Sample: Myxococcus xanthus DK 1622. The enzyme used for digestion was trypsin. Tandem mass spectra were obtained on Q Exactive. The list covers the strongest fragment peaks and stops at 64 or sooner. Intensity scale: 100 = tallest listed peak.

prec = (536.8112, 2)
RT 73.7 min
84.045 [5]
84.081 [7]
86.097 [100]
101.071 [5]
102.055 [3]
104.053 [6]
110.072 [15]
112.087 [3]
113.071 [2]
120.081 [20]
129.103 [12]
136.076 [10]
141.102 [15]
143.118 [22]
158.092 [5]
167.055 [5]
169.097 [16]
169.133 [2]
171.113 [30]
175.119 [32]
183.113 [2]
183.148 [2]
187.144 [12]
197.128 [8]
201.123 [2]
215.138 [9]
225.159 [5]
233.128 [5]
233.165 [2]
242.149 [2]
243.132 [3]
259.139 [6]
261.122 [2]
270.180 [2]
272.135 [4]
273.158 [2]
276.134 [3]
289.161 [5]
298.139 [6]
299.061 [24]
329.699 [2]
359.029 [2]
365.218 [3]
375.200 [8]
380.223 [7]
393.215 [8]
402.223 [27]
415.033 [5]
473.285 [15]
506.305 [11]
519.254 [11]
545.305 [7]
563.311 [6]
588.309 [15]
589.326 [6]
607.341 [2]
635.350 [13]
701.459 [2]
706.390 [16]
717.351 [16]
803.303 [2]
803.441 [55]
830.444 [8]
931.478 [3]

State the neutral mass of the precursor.
Mass (neutral) 1071.608 Da, computed as (m/z − 1.00728) × 2.

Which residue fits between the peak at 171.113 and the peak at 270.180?
The match is valine (V): gap 99.067, residue mass 99.068.

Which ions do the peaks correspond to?
- 175.119: y1 +R
- 506.305: y4 +IFA
- 635.350: y5 +E
- 706.390: y6 +A
- 803.441: y7 +P
- 402.223: y7^2
- 171.113: b2 +GL
- 270.180: b3 +V
- 158.092: y1-NH3
- 393.215: y7-H2O^2
- 143.118: a2
- 141.102: int(PA-CO)
- 169.097: int(PA)
- 169.133: int(VP-CO)
- 197.128: int(VP)
- 215.138: int(EI-CO)
- 243.132: int(EI)
- 298.139: int(PAE)
- 84.045: E-H2O immonium
- 86.097: L/I immonium
- 102.055: E immonium
- 112.087: R-NH3 immonium
- 120.081: F immonium

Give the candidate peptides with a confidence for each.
{"GLVPAEIFAR": 0.99}